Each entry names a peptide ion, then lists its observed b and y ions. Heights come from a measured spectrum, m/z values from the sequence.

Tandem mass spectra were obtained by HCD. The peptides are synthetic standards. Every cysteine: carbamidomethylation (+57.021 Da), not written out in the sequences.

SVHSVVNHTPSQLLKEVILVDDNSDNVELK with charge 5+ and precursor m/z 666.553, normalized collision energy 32
147.113 : 540 (y1)
187.108 : 212 (b2)
260.197 : 640 (y2)
324.167 : 468 (b3)
389.239 : 493 (y3)
402.709 : 62 (y7++)
411.199 : 171 (b4)
430.722 : 424 (b8++)
459.730 : 121 (y8++)
481.246 : 999 (b9++)
488.308 : 292 (y4)
510.267 : 139 (b5)
517.243 : 33 (y9++)
543.302 : 36 (b15+++)
573.289 : 95 (b11++)
586.316 : 370 (b16+++)
602.351 : 573 (y5)
609.336 : 204 (b6)
619.339 : 579 (b17+++)
637.318 : 502 (b12++)
657.034 : 586 (b18+++)
693.860 : 854 (b13++)
694.728 : 214 (b19+++)
717.378 : 846 (y6)
723.378 : 194 (b7)
727.751 : 56 (b20+++)
750.402 : 646 (b14++)
766.094 : 57 (b21+++)
804.410 : 781 (y7)
814.449 : 133 (b15++)
860.437 : 115 (b8)
869.461 : 53 (y23+++)
878.971 : 244 (b16++)
918.453 : 350 (y8)
928.505 : 250 (b17++)
961.485 : 201 (b9)
985.047 : 250 (b18++)
1033.480 : 150 (y9)
1041.589 : 128 (b19++)
1148.507 : 301 (y10)
1499.797 : 66 (b14)

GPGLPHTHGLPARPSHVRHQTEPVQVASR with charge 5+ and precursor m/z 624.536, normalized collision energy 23
155.081 : 631 (b2)
175.119 : 102 (y1)
212.103 : 384 (b3)
280.661 : 162 (y5++)
325.187 : 999 (b4)
333.188 : 359 (y3)
378.722 : 442 (y7++)
432.257 : 580 (y4)
484.259 : 270 (b10++)
560.315 : 807 (y5)
694.881 : 378 (b14++)
718.054 : 739 (y19+++)
788.412 : 534 (b22+++)
853.786 : 245 (b24+++)
854.125 : 495 (y23+++)

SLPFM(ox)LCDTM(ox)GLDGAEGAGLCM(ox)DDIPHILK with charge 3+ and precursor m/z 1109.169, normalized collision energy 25
147.113 : 110 (y1)
201.123 : 227 (b2)
260.197 : 233 (y2)
373.281 : 84 (y3)
445.245 : 87 (b4)
592.280 : 155 (b5)
607.393 : 999 (y5)
629.302 : 307 (y10++)
685.844 : 157 (y11++)
714.355 : 326 (y12++)
720.477 : 165 (y6)
749.873 : 98 (y13++)
778.384 : 326 (y14++)
842.905 : 230 (y15++)
906.935 : 216 (y17++)
964.448 : 98 (y18++)
1049.501 : 233 (y20++)
1123.019 : 86 (y21++)
1173.542 : 100 (y22++)
1231.056 : 175 (y23++)
1257.597 : 358 (y10)
1311.071 : 357 (y24++)
1367.613 : 303 (y25++)
1427.702 : 331 (y12)
1441.131 : 105 (y26++)
1514.665 : 135 (y27++)
1563.192 : 204 (y28++)

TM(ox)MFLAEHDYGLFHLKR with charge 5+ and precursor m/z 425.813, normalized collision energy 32
175.119 : 735 (y1)
277.182 : 318 (y4++)
303.214 : 285 (y2)
350.716 : 93 (y5++)
380.131 : 552 (b3)
416.298 : 499 (y3)
429.232 : 999 (y10+++)
435.769 : 63 (y7++)
495.925 : 370 (y12+++)
517.301 : 239 (y8++)
527.199 : 193 (b4)
553.357 : 497 (y4)
574.814 : 310 (y9++)
643.344 : 239 (y10++)
700.425 : 322 (y5)
870.531 : 72 (y7)
1148.621 : 64 (y9)

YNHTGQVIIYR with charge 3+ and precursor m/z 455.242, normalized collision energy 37
175.119 : 563 (y1)
278.114 : 21 (b2)
338.182 : 350 (y2)
415.172 : 168 (b3)
451.266 : 999 (y3)
516.220 : 76 (b4)
564.350 : 638 (y4)
573.242 : 93 (b5)
663.419 : 152 (y5)
701.300 : 286 (b6)
800.369 : 84 (b7)
848.499 : 17 (y7)

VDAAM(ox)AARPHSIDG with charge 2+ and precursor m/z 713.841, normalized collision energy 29
191.066 : 95 (y2)
215.103 : 460 (b2)
286.140 : 689 (b3)
304.150 : 60 (y3)
357.177 : 277 (b4)
391.182 : 70 (y4)
504.212 : 150 (b5)
518.753 : 530 (b10++)
535.756 : 206 (y10++)
562.269 : 999 (b11++)
571.275 : 378 (y11++)
606.793 : 987 (y12++)
618.811 : 433 (b12++)
625.294 : 543 (y6)
646.286 : 69 (b7)
664.307 : 433 (y13++)
676.325 : 792 (b13++)
781.395 : 334 (y7)
802.388 : 586 (b8)
852.432 : 442 (y8)
923.469 : 586 (y9)
1036.499 : 219 (b10)
1070.505 : 410 (y10)
1123.531 : 84 (b11)
1141.542 : 127 (y11)

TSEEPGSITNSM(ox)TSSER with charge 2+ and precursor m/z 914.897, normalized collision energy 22
175.119 : 16 (y1)
189.087 : 19 (b2)
304.162 : 7 (y2)
318.130 : 35 (b3)
391.194 : 24 (y3)
447.172 : 224 (b4)
478.226 : 22 (y4)
544.225 : 15 (b5)
579.273 : 26 (y5)
601.246 : 15 (b6)
688.278 : 42 (b7)
691.814 : 999 (y13++)
726.309 : 20 (y6)
756.336 : 128 (y14++)
801.362 : 117 (b8)
813.341 : 45 (y7)
820.857 : 48 (y15++)
864.373 : 15 (y16++)
902.410 : 33 (b9)
927.384 : 62 (y8)
1016.453 : 20 (b10)
1028.431 : 207 (y9)
1103.485 : 9 (b11)
1141.515 : 56 (y10)
1228.547 : 28 (y11)
1250.521 : 10 (b12)
1285.569 : 25 (y12)
1351.568 : 9 (b13)
1382.622 : 314 (y13)
1438.600 : 6 (b14)
1511.664 : 12 (y14)
1654.675 : 10 (b16)

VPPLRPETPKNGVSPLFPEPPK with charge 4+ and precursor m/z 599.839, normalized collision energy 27
147.113 : 41 (y1)
171.113 : 19 (y3++)
197.128 : 172 (b2)
244.166 : 55 (y2)
284.160 : 96 (y5++)
341.218 : 255 (y3)
357.695 : 19 (y6++)
429.579 : 17 (b12+++)
462.763 : 67 (y8++)
470.261 : 32 (y4)
506.279 : 40 (y9++)
523.963 : 51 (b15+++)
561.658 : 50 (b16+++)
563.366 : 16 (b5)
567.314 : 297 (y5)
643.864 : 55 (b12++)
714.382 : 176 (y6)
734.076 : 999 (y20+++)
736.915 : 52 (b14++)
766.427 : 248 (y21+++)
827.466 : 45 (y7)
841.983 : 185 (b16++)
915.517 : 40 (b17++)
924.519 : 126 (y8)
1011.551 : 83 (y9)
1281.684 : 17 (y12)

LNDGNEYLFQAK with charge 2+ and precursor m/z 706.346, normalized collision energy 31
147.113 : 171 (y1)
218.150 : 478 (y2)
228.134 : 526 (b2)
343.161 : 206 (b3)
346.208 : 392 (y3)
493.277 : 999 (y4)
514.226 : 38 (b5)
606.361 : 719 (y5)
643.268 : 23 (b6)
769.424 : 867 (y6)
806.332 : 22 (b7)
898.467 : 497 (y7)
1012.510 : 289 (y8)
1069.531 : 587 (y9)
1184.558 : 873 (y10)
1194.543 : 31 (b10)
1298.601 : 194 (y11)

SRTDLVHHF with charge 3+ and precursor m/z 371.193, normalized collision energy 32
166.086 : 64 (y1)
220.606 : 20 (y3++)
230.611 : 19 (b4++)
244.140 : 56 (b2)
270.140 : 10 (y4++)
303.145 : 359 (y2)
345.188 : 42 (b3)
384.195 : 25 (y6++)
440.204 : 119 (y3)
460.215 : 999 (b4)
539.273 : 31 (y4)
573.299 : 214 (b5)
672.367 : 46 (b6)
809.426 : 58 (b7)

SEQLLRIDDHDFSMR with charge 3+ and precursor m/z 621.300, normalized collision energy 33
175.119 : 380 (y1)
217.082 : 422 (b2)
306.159 : 40 (y2)
345.140 : 244 (b3)
364.208 : 50 (b6++)
393.191 : 156 (y3)
396.677 : 317 (y6++)
454.190 : 433 (y7++)
458.225 : 66 (b4)
511.703 : 35 (y8++)
540.260 : 793 (y4)
571.309 : 41 (b5)
604.307 : 107 (b10++)
646.296 : 161 (y10++)
655.287 : 749 (y5)
661.820 : 248 (b11++)
702.838 : 395 (y11++)
727.410 : 82 (b6)
759.380 : 700 (y12++)
792.346 : 362 (y6)
823.409 : 999 (y13++)
887.931 : 100 (y14++)
907.373 : 112 (y7)
955.521 : 305 (b8)
1022.400 : 75 (y8)
1070.548 : 384 (b9)
1135.484 : 41 (y9)

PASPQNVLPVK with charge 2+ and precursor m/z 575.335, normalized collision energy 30
147.113 : 656 (y1)
169.097 : 838 (b2)
246.181 : 137 (y2)
256.129 : 879 (b3)
343.234 : 881 (y3)
447.774 : 363 (y8++)
456.318 : 201 (y4)
491.290 : 394 (y9++)
595.283 : 71 (b6)
669.429 : 174 (y6)
694.352 : 180 (b7)
807.436 : 225 (b8)
894.541 : 999 (y8)
981.573 : 601 (y9)
1052.610 : 309 (y10)